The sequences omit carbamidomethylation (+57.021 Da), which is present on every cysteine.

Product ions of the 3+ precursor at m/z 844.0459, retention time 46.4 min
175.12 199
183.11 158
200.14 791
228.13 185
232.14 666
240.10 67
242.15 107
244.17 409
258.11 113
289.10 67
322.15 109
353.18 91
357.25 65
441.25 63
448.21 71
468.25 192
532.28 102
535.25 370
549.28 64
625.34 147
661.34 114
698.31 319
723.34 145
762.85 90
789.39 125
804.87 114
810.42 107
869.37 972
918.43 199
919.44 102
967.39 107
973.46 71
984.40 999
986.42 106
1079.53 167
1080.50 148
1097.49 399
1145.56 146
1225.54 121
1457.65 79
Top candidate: NLPSHPIEQECQLDGNYSTDGR
Probability: 99%
Share of listed intensity explained: 71% | Bond coverage: 12 of 21 | Precursor neutral mass: 2529.116 Da | Order not fixed by the main ion series: N1-L2, P3-H5, P6-E10, G15-N16, T19-D20
Peaks accounted for:
y1 175.12
a2 200.14
b2 228.13
y2 232.14
int(EQ-H2O) 240.10
int(QL) 242.15
int(EQ) 258.11
int(CQ) 289.10
int(PSH) 322.15
y4 448.21
int(PIEQ) 468.25
int(PSHPI) 532.28
y5 535.25
b5 549.28
y6 698.31
y8 869.37
y9-NH3 967.39
y9 984.40
y10 1097.49
b10 1145.56
y11 1225.54

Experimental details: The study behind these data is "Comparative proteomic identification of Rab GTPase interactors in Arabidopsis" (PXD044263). The origin of the sample is Arabidopsis thaliana. Experimental condition: strain: Col-0; material: roots; treatment: naphthyl acetic acid; dose: 5 µM; time: 3 days after treatment (17 days growth); medium: 0.3x Murashige and Skoog, 1% sucrose, liquid; extract: anti-GFP co-immunoprecipitation of crosslinked microsomes. Protease: trypsin. Data acquired on Q Exactive.